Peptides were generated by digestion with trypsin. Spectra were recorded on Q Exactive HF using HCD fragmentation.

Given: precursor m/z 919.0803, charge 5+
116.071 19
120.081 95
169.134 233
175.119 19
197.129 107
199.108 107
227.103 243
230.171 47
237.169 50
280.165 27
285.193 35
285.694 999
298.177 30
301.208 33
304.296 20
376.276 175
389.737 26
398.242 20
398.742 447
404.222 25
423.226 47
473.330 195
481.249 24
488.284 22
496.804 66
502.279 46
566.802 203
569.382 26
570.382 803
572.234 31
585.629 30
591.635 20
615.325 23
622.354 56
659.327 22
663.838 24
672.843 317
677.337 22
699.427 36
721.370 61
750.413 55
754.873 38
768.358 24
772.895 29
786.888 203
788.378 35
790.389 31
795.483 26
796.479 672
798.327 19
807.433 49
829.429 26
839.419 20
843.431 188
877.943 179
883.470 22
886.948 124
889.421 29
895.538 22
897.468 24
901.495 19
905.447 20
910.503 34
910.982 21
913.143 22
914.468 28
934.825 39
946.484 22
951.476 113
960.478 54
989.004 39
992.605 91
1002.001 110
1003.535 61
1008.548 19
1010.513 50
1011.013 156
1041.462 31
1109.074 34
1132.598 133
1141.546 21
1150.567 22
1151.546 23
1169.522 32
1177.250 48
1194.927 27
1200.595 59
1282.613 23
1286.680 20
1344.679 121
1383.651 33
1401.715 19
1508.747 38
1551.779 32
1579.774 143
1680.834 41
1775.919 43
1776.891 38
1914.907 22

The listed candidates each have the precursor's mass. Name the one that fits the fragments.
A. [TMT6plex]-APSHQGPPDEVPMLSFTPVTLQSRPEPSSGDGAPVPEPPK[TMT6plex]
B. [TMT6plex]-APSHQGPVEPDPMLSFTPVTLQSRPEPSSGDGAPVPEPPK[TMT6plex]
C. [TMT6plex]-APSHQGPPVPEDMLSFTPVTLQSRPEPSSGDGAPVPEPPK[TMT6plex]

B, namely [TMT6plex]-APSHQGPVEPDPMLSFTPVTLQSRPEPSSGDGAPVPEPPK[TMT6plex]. Matched b and y ions stand at 28 for A, 30 for B and 26 for C.

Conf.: 0.99
Peak annotations: {"120.081": "imm(F)", "169.134": "internal-PV-CO", "197.129": "internal-PV", "199.108": "internal-TP", "227.103": "internal-EP", "230.171": "whole tag", "237.169": "y2++", "280.165": "internal-TPV-H2O", "285.694": "y3++", "298.177": "internal-TPV", "301.208": "b1+", "376.276": "y1+", "389.737": "y5-H2O++", "398.742": "y5++", "404.222": "b6++", "423.226": "internal-PVEP", "473.330": "y2+", "496.804": "y7++", "502.279": "b8++", "566.802": "b9++", "570.382": "y3+", "615.325": "b10++", "622.354": "b4+", "663.838": "b11-H2O++", "672.843": "b11++", "677.337": "internal-PMLSFT", "699.427": "y4+", "721.370": "b12++", "750.413": "b5+", "786.888": "b13++", "796.479": "y5+", "807.433": "b6+", "843.431": "b14++", "877.943": "b15-H2O++", "886.948": "b15++", "934.825": "b24+++", "951.476": "b16-H2O++", "960.478": "b16++", "992.605": "y7+", "1002.001": "b17-H2O++", "1011.013": "b17++", "1109.074": "b19++", "1132.598": "b9+", "1200.595": "b33+++", "1344.679": "b11+"}